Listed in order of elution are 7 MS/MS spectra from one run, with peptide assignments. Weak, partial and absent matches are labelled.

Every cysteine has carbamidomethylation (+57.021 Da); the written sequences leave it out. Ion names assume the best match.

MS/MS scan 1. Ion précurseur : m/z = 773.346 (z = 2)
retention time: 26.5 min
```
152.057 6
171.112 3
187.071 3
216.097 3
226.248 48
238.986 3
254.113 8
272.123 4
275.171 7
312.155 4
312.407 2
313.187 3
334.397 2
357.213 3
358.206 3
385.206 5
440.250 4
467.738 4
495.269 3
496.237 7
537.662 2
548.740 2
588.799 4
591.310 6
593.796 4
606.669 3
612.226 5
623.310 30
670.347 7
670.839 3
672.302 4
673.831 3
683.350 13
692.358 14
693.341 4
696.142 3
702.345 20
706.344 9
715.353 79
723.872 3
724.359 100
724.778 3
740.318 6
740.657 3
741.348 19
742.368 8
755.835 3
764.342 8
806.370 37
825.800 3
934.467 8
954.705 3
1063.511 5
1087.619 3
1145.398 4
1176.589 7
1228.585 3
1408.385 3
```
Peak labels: b3-H3PO4 at 272.123; y3 at 275.171; int(KPS) at 313.187; y4-CH4SO at 358.206; b4-H3PO4 at 385.206; y9 2+ at 467.738; y11 2+ at 588.799; b5 at 612.226; y12-H3PO4 2+ at 623.310; y12 2+ at 672.302; y13-H3PO4 2+ at 673.831; precursor-H3PO4 2+ at 724.359; b6 at 740.318; precursor-CH4SO 2+ at 741.348; y8-CH4SO at 742.368; precursor-H2O 2+ at 764.342; y8 at 806.370; y9 at 934.467; y10 at 1063.511; y11 at 1176.589
Ranking:
* TTS(+79.97)LEKPSEAM(+15.99)AGK (0.99)
Monoisotopic mass: 1544.6793 Da
Bonds covered: 6 of 13

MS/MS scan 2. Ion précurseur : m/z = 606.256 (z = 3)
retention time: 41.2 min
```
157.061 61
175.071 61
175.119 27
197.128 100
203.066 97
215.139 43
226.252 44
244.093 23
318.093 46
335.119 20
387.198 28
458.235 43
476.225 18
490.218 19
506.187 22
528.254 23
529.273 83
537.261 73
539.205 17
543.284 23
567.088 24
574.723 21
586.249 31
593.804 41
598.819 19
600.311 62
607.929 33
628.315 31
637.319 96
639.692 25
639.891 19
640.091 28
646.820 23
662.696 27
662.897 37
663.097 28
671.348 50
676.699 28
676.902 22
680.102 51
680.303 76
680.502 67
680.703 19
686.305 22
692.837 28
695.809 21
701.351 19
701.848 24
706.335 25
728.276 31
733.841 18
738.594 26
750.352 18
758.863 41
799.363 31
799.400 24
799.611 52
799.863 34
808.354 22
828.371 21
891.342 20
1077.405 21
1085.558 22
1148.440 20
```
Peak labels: a2 at 175.071; y1 at 175.119; b2 at 203.066; b3 at 318.093; y9-H3PO4 2+ at 537.261; y9 2+ at 586.249; y10-H3PO4 2+ at 593.804; y11-H3PO4 2+ at 637.319; y11 2+ at 686.305; y12-H3PO4 2+ at 701.351; y12-H3PO4 2+ isotope at 701.848; y13-H3PO4 2+ at 758.863
Ranking:
* SDDQSITCDISS(+79.97)PRR (0.55)
* SDDQSITCDIS(+79.97)SPRR (0.20)
* SDDQSIT(+79.97)CDISSPRR (0.15)
The doubt is over which residue is modified.

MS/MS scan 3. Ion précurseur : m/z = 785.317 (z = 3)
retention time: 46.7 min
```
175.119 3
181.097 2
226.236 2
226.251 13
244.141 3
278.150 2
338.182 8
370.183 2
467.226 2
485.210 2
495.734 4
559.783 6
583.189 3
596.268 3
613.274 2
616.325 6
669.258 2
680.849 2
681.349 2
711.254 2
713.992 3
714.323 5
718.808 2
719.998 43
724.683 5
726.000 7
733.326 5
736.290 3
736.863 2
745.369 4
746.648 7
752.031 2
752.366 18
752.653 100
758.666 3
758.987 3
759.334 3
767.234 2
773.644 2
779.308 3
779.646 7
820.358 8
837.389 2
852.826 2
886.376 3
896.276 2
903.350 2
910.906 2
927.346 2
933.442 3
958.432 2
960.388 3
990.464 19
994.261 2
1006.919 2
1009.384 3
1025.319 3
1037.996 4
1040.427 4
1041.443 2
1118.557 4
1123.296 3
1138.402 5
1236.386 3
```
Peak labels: y1 at 175.119; b2 at 244.141; y2 at 338.182; b4-H3PO4 at 370.183; y3 at 467.226; b5-H3PO4 at 485.210; y8 2+ at 495.734; y9 2+ at 559.783; b5 at 583.189; y4 at 596.268; y10 2+ at 616.325; y11 2+ at 680.849; y11 2+ isotope at 681.349; b12 2+ at 711.254; b13-H3PO4 2+ at 718.808; y5 at 733.326; y12 2+ at 745.369; precursor-H3PO4 3+ at 752.653; b7-H3PO4 at 767.234; precursor-H2O 3+ at 779.308; precursor-NH3 3+ at 779.646; y6 at 820.358; y14-H3PO4 2+ at 837.389; y14 2+ at 886.376; b8-H3PO4 at 896.276; y7 at 933.442; y8 at 990.464; b8 at 994.261; y17-H3PO4 2+ at 1006.919; b9-H3PO4 at 1025.319; y9 at 1118.557; b9 at 1123.296; b10-H3PO4 at 1138.402; b10 at 1236.386
Ranking:
* RSGS(+79.97)DS(+79.97)DEELKGLSHEEYR (0.90)
* RS(+79.97)GSDS(+79.97)DEELKGLSHEEYR (0.10)
The doubt is over which residue is modified.
Monoisotopic mass: 2352.9261 Da
Bonds covered: 14 of 18
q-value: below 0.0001

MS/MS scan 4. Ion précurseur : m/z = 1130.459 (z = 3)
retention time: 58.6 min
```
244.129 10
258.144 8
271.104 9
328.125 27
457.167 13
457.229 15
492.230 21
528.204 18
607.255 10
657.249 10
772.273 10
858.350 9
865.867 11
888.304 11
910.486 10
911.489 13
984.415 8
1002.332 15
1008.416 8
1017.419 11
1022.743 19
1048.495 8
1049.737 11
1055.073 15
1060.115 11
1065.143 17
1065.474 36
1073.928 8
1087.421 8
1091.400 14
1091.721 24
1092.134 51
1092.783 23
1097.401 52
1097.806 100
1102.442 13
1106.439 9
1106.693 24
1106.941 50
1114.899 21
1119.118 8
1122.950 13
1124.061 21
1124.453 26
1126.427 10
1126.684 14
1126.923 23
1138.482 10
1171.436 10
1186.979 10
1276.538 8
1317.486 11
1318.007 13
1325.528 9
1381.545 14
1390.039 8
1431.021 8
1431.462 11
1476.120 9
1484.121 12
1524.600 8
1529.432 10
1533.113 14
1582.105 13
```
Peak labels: y2-H2O at 258.144; y4 at 492.230; y5 at 607.255; y14-H3PO4 2+ at 858.350; b9 at 1048.495; y26 3+ at 1055.073; precursor-H3PO4 3+ at 1097.806; y18 2+ at 1114.899; precursor-H2O 3+ at 1124.453; y19 2+ at 1171.436; y20-H3PO4 2+ at 1186.979; y21 2+ at 1317.486; y22-H3PO4 2+ at 1325.528; y23-H3PO4 2+ at 1390.039; y26-H3PO4 2+ at 1533.113; y26 2+ at 1582.105
Ranking:
* LLGTQENYELGNEDEEKNERS(+79.97)SS(+79.97)DSEEK (0.35)
* LLGTQENYELGNEDEEKNERSS(+79.97)S(+79.97)DSEEK (0.30)
* LLGTQENYELGNEDEEKNERS(+79.97)S(+79.97)SDSEEK (0.25)
The doubt is over which residue is modified.

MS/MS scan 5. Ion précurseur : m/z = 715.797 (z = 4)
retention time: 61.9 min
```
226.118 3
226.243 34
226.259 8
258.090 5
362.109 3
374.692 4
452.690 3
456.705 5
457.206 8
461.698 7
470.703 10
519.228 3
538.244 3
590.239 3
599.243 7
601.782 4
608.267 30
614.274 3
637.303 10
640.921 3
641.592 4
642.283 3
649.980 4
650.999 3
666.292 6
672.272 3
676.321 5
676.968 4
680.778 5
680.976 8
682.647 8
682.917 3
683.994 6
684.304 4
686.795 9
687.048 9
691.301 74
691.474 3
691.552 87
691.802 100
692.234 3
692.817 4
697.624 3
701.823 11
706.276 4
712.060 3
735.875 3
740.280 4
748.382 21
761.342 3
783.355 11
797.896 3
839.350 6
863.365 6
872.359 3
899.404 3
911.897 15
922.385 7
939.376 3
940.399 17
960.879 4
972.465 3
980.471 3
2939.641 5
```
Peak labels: y6-H3PO4 2+ at 374.692; b8-H2O 2+ at 461.698; b8 2+ at 470.703; b9 2+ at 519.228; y4-H3PO4 at 538.244; b10-H2O 2+ at 590.239; b10 2+ at 599.243; y10-H3PO4 2+ at 601.782; y11-H3PO4 2+ at 637.303; y15 3+ at 640.921; b17 3+ at 672.272; b11 2+ at 680.778; precursor-H3PO4 4+ at 691.301; precursor-H3PO4 4+ isotope at 691.552; precursor-H3PO4 4+ 2nd isotope at 691.802; y12-H3PO4 2+ at 701.823; b6 at 740.280; y6-H3PO4 at 748.382; y13-H3PO4 2+ at 783.355; b7 at 839.350; y14-H3PO4 2+ at 863.365; y15-H3PO4 2+ at 911.897; b8-H2O at 922.385; b16 2+ at 939.376; b8 at 940.399; y15 2+ at 960.879; y8-H3PO4 at 972.465
Ranking:
* DDDHKEVTPCYEAETSHPLYMS(+79.97)R (0.99)
Monoisotopic mass: 2859.1517 Da
Bonds covered: 8 of 22

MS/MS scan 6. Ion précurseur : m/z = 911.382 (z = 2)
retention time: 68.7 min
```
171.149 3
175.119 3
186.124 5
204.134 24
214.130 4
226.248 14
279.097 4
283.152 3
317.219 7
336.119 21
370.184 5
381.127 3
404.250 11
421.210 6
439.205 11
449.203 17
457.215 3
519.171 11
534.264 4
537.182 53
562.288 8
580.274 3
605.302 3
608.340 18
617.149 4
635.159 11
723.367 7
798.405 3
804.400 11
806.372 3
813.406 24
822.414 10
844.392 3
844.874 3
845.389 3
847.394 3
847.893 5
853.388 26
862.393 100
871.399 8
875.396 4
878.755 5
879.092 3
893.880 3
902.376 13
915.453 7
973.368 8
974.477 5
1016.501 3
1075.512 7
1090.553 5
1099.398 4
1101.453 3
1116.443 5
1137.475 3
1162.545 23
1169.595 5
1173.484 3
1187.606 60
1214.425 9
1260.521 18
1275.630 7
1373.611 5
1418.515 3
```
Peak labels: y2-H2O at 186.124; y2 at 204.134; b2 at 214.130; b3-H3PO4 at 283.152; y3 at 317.219; b4-H3PO4 at 370.184; b3 at 381.127; y4 at 404.250; b5-H3PO4 at 537.182; int(PPGNVD) at 580.274; y6 at 608.340; b5-H2O at 617.149; b5 at 635.159; y7 at 723.367; precursor-H3PO4 2+ at 862.393; precursor-H2O 2+ at 902.376; y11 at 1090.553; b10 at 1099.398; b11-H3PO4 at 1116.443; y12-H2O at 1169.595; y12 at 1187.606; b11 at 1214.425; b13 at 1418.515
Ranking:
* GRS(+79.97)SS(+79.97)PPGNVDGFSIGK (0.95)
Monoisotopic mass: 1820.7496 Da
Bonds covered: 9 of 16
Organism: Arabidopsis thaliana

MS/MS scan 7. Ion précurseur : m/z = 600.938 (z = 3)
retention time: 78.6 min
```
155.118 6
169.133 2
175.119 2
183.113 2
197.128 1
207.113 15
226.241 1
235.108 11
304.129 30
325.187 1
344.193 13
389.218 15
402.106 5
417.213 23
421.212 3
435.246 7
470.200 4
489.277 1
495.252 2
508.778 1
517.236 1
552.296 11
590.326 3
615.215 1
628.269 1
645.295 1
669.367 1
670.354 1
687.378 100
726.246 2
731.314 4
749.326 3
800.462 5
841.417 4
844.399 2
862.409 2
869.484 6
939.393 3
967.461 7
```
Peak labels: y1 at 175.119; y8-H3PO4 2+ at 421.212; y8 2+ at 470.200; y5-H3PO4 at 517.236; y5 at 615.215; y6-H3PO4 at 645.295; y6-NH3 at 726.246; b6-H2O at 731.314; b6 at 749.326; y8-H3PO4 at 841.417; b7-H2O at 844.399; b7 at 862.409; y8 at 939.393
Ranking:
* HFSEFTIPVQGES(+79.97)SR (0.50)
* HFSEFTIPVQGESS(+79.97)R (0.40)
The doubt is over which residue is modified.

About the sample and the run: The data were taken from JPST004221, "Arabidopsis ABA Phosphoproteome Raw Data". Taxon: Arabidopsis thaliana. The study tracks how the Arabidopsis phosphoproteome responds to abscisic acid over time in shoots and roots. Two-week-old wild-type Col-0 seedlings were treated with 50 µM ABA for 0, 15, 30 and 90 min, with three independent biological replicates per condition. Sample conditions: strain: Col-0; genotype: wild type; material: root; treatment: abscisic acid (ABA); dose: 50 µM; time: 0 min; extract: phosphopeptide enrichment (HAMMOC). Proteolytic enzyme: trypsin. The measurements used Q Exactive as the mass spectrometer and HCD for fragmentation.